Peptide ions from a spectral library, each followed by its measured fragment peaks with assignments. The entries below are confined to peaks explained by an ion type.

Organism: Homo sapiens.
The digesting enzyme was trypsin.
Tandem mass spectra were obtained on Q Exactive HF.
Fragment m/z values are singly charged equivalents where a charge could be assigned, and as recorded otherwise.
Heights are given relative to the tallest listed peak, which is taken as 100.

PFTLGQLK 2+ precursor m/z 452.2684
m=147.113 h=56 = y1+
m=217.133 h=100 = a2+
m=245.128 h=27 = b2+
m=260.197 h=22 = y2+
m=299.172 h=18 = internal LGQ
m=346.175 h=13 = b3+
m=445.276 h=39 = y4+
m=558.358 h=22 = y5+
m=659.408 h=74 = y6+
m=806.478 h=48 = y7+
Estimated probability: 0.99

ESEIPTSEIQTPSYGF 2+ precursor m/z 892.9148
m=166.086 h=26 = y1+
m=199.071 h=36 = b2-H2O+
m=217.081 h=21 = b2+
m=223.107 h=35 = y2+
m=328.114 h=82 = b3-H2O+
m=330.143 h=16 = internal PSY-H2O
m=346.123 h=75 = b3+
m=348.156 h=16 = internal PSY
m=386.172 h=29 = y3+
m=415.181 h=61 = internal PTSE
m=431.209 h=15 = a4+
m=459.202 h=15 = b4+
m=528.262 h=35 = internal PTSEI
m=570.254 h=100 = y5+
m=671.303 h=22 = y6+
Estimated probability: 0.99

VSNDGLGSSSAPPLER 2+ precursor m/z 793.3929
m=169.097 h=5 = b2-H2O+
m=175.118 h=19 = y1+
m=187.107 h=8 = b2+
m=202.082 h=9 = internal SN
m=230.077 h=9 = internal ND
m=287.099 h=10 = internal NDG
m=317.110 h=8 = internal SND
m=514.292 h=8 = y4+
m=594.321 h=10 = y5-NH3+
m=611.350 h=64 = y5+
m=682.382 h=15 = y6+
m=769.413 h=18 = y7+
m=856.454 h=24 = y8+
m=943.480 h=18 = y9+
m=1000.505 h=100 = y10+
m=1113.577 h=10 = y11+
m=1170.617 h=28 = y12+
m=1285.624 h=5 = y13+
Estimated probability: 0.99

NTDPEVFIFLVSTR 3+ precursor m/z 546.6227
m=175.120 h=46 = y1+
m=216.099 h=39 = b2+
m=227.101 h=24 = internal PE
m=313.112 h=24 = b3-H2O+
m=326.170 h=51 = internal PEV
m=363.198 h=49 = y3+
m=462.266 h=100 = y4+
m=575.347 h=66 = y5+
m=722.424 h=96 = y6+
m=982.565 h=27 = y8+
Estimated probability: 0.99

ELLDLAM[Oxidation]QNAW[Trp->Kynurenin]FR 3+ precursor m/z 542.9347
m=175.119 h=81 = y1+
m=185.129 h=25 = internal LA
m=201.122 h=79 = internal LD-CO
m=215.138 h=100 = a2+
m=225.123 h=23 = b2-H2O+
m=229.118 h=89 = internal LD
m=243.132 h=36 = b2+
m=322.186 h=33 = y2+
m=453.234 h=34 = b4-H2O+
m=512.258 h=50 = y3+
m=583.293 h=69 = y4+
m=697.336 h=54 = y5+
m=808.368 h=42 = y6-NH3+
m=825.393 h=58 = y6+
m=908.427 h=23 = y7-CH4SO+
Estimated probability: 0.90

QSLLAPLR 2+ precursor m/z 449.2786
m=158.092 h=14 = y1-NH3+
m=173.128 h=15 = internal SL-CO
m=175.119 h=97 = y1+
m=185.128 h=13 = internal LA
m=198.087 h=30 = b2-H2O+
m=201.123 h=17 = internal SL
m=216.097 h=11 = b2+
m=311.170 h=20 = b3-H2O+
m=312.154 h=14 = b3-NH3+
m=329.183 h=11 = b3+
m=368.229 h=24 = y3-NH3+
m=385.255 h=74 = y3+
m=456.292 h=99 = y4+
m=569.376 h=100 = y5+
m=682.463 h=58 = y6+
m=769.489 h=20 = y7+
Estimated probability: 0.99